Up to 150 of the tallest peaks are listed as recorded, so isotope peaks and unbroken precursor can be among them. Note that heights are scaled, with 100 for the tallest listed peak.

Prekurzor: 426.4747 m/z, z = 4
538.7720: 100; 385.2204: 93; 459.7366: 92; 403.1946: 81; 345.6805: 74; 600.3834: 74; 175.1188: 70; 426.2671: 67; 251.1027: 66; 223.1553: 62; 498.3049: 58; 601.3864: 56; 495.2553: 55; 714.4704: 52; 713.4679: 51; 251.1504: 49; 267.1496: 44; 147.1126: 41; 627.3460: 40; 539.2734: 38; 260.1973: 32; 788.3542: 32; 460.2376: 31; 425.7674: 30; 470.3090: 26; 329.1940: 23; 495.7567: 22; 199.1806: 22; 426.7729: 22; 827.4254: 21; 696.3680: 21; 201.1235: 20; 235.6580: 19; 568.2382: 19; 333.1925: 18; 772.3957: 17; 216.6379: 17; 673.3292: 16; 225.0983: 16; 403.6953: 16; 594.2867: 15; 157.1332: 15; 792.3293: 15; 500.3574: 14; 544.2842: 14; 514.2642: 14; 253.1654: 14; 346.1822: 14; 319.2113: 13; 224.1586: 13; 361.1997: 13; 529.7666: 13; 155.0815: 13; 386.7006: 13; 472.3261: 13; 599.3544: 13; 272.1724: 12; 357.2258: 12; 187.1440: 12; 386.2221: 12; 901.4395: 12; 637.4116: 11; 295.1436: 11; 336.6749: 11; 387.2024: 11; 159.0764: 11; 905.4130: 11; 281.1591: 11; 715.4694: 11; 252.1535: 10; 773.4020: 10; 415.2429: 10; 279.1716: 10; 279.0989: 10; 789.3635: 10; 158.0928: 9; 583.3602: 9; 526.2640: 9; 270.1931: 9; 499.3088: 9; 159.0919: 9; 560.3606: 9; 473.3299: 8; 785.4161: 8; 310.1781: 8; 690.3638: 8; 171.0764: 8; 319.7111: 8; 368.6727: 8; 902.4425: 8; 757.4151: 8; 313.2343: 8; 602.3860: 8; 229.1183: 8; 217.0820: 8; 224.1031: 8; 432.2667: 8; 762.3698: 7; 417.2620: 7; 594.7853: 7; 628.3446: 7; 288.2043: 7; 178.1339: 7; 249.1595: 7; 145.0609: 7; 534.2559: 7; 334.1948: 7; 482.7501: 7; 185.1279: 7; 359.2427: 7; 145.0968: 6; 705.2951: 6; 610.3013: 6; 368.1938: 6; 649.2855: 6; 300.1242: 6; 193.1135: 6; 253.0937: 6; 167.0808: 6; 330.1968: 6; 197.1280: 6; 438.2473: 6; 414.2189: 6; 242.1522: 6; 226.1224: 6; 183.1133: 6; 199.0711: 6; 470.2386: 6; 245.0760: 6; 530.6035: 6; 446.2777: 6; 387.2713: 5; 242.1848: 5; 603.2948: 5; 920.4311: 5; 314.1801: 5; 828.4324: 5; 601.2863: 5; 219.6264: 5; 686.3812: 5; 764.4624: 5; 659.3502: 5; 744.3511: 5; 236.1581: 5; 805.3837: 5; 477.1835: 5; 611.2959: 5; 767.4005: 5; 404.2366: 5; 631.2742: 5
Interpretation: IRDLESALDEETRR
Probability: 99%
Competing matches: -
Mods: none | Calculated monoisotopic mass: 1701.8646 Da | Precursor mass error: +3.0 ppm | Backbone bonds with an ion: 12 of 13 | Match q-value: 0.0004 | Neutral mass: 1701.870 Da | Residues the ladder does not order: T12-R13
Annotation:
175.1188,y1
432.2667,y3
216.6379,y3^2
281.1591,y4^2
345.6805,y5^2
805.3837,y6
403.1946,y6^2
459.7366,y7^2
495.2553,y8^2
538.7720,y9^2
603.2948,y10^2
530.6035,y13^3
270.1931,b2
385.2204,b3
193.1135,b3^2
498.3049,b4
627.3460,b5
314.1801,b5^2
785.4161,b7
158.0928,y1-17
415.2429,y3-17
544.2842,y4-17
673.3292,y5-17
336.6749,y5-18^2
788.3542,y6-17
901.4395,y7-17
529.7666,y9-18^2
594.2867,y10-18^2
253.1654,b2-17
368.1938,b3-17
696.3680,b6-18
767.4005,b7-18
357.2258,a3
470.3090,a4
599.3544,a5
157.1332,int. AL-28
159.0764,int. SA
185.1279,int. AL
199.0711,int. ES-18
201.1235,int. DL-28
217.0820,int. ES
229.1183,int. DL
245.0760,int. DE
387.2024,int. ETR
514.2642,int. RDLE
346.1822,y5^2 iso1
386.2221,b3 iso1
403.6953,y6^2 iso1
460.2376,y7^2 iso1
495.7567,y8^2 iso1
499.3088,b4 iso1
539.2734,y9^2 iso1
594.7853,y10-18^2 iso1
628.3446,b5 iso1
789.3635,y6-17 iso1
902.4425,y7-17 iso1

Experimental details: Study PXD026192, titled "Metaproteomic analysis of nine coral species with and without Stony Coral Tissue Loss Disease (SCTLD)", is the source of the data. Sample conditions: organism: Pseudodiploria strigosa; material: coral nubbin (tissue with skeleton). Protease used: trypsin. Run on Orbitrap Fusion Lumos.